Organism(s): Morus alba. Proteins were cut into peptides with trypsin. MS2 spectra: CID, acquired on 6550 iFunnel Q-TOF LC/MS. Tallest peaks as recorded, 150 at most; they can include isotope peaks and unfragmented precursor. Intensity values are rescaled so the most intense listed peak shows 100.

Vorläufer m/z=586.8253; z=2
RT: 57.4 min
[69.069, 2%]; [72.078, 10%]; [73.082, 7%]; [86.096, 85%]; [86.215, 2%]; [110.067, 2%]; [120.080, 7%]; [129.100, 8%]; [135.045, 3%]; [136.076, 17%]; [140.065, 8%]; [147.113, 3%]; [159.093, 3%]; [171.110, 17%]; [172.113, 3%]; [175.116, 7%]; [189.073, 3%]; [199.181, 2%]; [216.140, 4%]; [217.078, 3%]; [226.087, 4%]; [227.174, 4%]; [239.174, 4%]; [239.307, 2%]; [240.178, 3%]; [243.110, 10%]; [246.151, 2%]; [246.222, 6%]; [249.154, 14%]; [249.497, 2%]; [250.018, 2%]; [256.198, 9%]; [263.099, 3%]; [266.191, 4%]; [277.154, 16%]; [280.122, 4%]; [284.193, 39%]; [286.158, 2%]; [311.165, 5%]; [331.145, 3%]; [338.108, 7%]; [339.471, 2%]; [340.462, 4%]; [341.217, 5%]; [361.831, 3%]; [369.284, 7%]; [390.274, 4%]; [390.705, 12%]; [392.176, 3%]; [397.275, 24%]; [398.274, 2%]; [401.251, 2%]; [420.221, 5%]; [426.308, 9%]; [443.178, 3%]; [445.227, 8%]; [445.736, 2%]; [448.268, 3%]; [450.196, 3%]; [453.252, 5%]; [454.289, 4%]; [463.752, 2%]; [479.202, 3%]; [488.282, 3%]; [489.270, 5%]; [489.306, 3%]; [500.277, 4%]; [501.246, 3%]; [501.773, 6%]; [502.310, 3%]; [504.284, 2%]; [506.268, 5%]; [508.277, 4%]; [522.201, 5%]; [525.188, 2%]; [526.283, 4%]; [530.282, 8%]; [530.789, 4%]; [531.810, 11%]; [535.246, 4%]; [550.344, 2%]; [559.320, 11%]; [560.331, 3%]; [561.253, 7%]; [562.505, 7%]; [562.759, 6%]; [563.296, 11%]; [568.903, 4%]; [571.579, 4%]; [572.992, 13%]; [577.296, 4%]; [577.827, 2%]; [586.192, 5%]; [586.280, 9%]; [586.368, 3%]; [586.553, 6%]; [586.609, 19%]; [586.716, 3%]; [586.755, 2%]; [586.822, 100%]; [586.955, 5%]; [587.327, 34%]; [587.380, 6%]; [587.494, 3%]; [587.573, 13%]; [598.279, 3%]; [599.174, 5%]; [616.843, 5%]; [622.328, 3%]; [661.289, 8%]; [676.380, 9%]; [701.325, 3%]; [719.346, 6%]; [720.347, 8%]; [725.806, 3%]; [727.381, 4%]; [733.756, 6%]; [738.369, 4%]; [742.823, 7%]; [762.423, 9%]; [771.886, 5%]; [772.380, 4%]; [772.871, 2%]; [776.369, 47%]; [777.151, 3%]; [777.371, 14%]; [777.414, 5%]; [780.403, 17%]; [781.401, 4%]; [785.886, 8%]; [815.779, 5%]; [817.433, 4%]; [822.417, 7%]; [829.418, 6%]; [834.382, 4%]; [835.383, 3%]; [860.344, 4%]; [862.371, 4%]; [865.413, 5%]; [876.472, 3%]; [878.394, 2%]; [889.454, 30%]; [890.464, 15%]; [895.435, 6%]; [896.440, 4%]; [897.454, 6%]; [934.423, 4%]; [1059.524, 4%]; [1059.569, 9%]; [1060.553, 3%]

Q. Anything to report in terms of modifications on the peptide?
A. Yes. Modification list: carbamidomethylation on C6.

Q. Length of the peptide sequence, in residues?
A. A total of 11 residues.

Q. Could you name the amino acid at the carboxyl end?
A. Arginine [R].

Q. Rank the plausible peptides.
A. IGILGC(cam)AEIAR - confident, 99%

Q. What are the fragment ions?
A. 586.82 is precursor²⁺ | 86.10 is imm(L/I) | 776.37 is y7 | 284.19 is b3 | 587.33 is precursor²⁺+i | 889.45 is y8 | 397.28 is b4 | 171.11 is b2 | 890.46 is y8+i | 777.37 is y7+i | 559.32 is y5 | 1059.57 is y10 | 256.20 is a3 | 530.28 is y10²⁺ | 445.23 is y8²⁺ | 175.12 is y1 | 369.28 is a4 | 719.35 is y6 | 501.77 is y9²⁺ | 341.22 is GILG internal | 266.19 is b3-H2O | 530.79 is y10²⁺+i | 701.33 is y6-H2O | 488.28 is y4 | 172.11 is b2+i | 577.83 is precursor-H2O²⁺ | 246.15 is y2

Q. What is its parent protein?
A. Putative oxidoreductase (L484_016457, W9R5M8, Morus notabilis), residues 9 to 19 (shared; other genes: 1).